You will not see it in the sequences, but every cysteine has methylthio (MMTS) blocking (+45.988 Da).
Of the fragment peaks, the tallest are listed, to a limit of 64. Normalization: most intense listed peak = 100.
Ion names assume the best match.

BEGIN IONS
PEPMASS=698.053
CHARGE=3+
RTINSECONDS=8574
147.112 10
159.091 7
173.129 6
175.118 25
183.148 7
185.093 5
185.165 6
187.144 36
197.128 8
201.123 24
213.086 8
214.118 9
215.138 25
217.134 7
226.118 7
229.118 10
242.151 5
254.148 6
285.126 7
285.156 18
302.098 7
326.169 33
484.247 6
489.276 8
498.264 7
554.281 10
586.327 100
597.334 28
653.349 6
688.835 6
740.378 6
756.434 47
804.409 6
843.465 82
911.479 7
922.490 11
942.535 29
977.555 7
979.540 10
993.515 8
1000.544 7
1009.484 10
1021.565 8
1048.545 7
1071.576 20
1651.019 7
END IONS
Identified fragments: 175.118 -> y1, 489.276 -> y4, 586.327 -> y5, 756.434 -> y7, 843.465 -> y8, 942.535 -> y9, 1071.576 -> y10, 214.118 -> b2, 285.156 -> b3, 484.247 -> b5, 597.334 -> b6, 922.490 -> b9, 1021.565 -> b10, 201.123 -> int. LD-CO, 226.118 -> int. PQ, 229.118 -> int. LD, 242.151 -> int. QL, 326.169 -> int. PLD, 554.281 -> int. PLDVE, 653.349 -> int. PLDVEV
Top hit: VNAAQLPLDVEVSGLPQVSR, 99%
Chemical formula: C91H154N26O30
Theoretical neutral mass: 2091.1324 Da
Intensity explained: 67%
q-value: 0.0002
Neutral mass: 2091.137 Da
Order not fixed by the main ion series: V1-N2, A4-Q5, P7-D9, G14-L15, Q17-S19

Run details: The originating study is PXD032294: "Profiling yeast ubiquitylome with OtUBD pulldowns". The sample analysed here came from Saccharomyces cerevisiae. Sample details: material: whole cell lysate, affinity pulldown eluate; medium: YPD; time: mid-exponential phase. Cleavage enzyme: trypsin. Spectrometer: Q Exactive.